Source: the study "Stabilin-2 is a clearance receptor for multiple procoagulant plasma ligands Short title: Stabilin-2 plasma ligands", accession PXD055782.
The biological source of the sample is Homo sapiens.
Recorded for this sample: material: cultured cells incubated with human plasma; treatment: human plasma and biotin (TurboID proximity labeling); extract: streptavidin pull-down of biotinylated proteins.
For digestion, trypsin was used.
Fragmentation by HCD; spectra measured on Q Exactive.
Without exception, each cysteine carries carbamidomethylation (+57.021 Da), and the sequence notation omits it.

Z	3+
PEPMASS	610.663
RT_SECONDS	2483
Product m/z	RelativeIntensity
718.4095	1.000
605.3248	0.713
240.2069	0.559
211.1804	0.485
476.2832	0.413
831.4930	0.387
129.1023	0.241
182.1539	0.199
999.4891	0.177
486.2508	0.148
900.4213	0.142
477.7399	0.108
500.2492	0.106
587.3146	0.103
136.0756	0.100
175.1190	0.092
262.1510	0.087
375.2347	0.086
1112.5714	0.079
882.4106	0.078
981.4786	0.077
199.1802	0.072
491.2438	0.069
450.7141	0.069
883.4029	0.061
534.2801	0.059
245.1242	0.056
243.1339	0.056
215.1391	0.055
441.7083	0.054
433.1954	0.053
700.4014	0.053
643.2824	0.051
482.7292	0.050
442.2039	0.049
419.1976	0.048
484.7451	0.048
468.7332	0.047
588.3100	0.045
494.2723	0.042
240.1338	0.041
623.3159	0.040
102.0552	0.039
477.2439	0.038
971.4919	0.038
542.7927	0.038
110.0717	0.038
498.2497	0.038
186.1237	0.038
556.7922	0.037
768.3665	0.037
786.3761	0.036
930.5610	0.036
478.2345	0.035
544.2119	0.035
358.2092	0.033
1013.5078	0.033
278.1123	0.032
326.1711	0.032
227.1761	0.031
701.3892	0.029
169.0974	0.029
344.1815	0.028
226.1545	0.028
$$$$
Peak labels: 175.1190 = y1, 262.1510 = y2, 375.2347 = y3, 476.2832 = y4, 605.3248 = y5, 718.4095 = y6, 831.4930 = y7, 930.5610 = y8, 494.2723 = b4, 623.3159 = b5, 786.3761 = b6, 900.4213 = b7, 450.7141 = b7++, 999.4891 = b8, 500.2492 = b8++, 1112.5714 = b9, 556.7922 = b9++, 245.1242 = y2-NH3, 358.2092 = y3-NH3, 587.3146 = y5-H2O, 700.4014 = y6-H2O, 701.3892 = y6-NH3, 240.1338 = b2-H2O, 477.2439 = b4-NH3, 768.3665 = b6-H2O, 882.4106 = b7-H2O, 883.4029 = b7-NH3, 441.7083 = b7-H2O++, 442.2039 = b7-NH3++, 981.4786 = b8-H2O, 491.2438 = b8-H2O++, 102.0552 = a1, 971.4919 = a8, 199.1802 = int(LL-CO), 215.1391 = int(TL), 227.1761 = int(LL), 243.1339 = int(LE), 278.1123 = int(YN), 326.1711 = int(LET-H2O), 344.1815 = int(LET), 544.2119 = int(HEYN), 110.0717 = imm H, 136.0756 = imm Y
ID: EKVHEYNVLLETLSR, probability 99%
Modifications: none
Chemical formula: C81H132N22O26
Calculated mass: 1828.9683 Da
Intensity explained: 67%
Protein: Alpha-2-macroglobulin receptor-associated protein (LRPAP1, P30533)
Taxon: Homo sapiens
Measured neutral mass: 1828.967 Da
Residues whose order the peaks leave open: E1-H4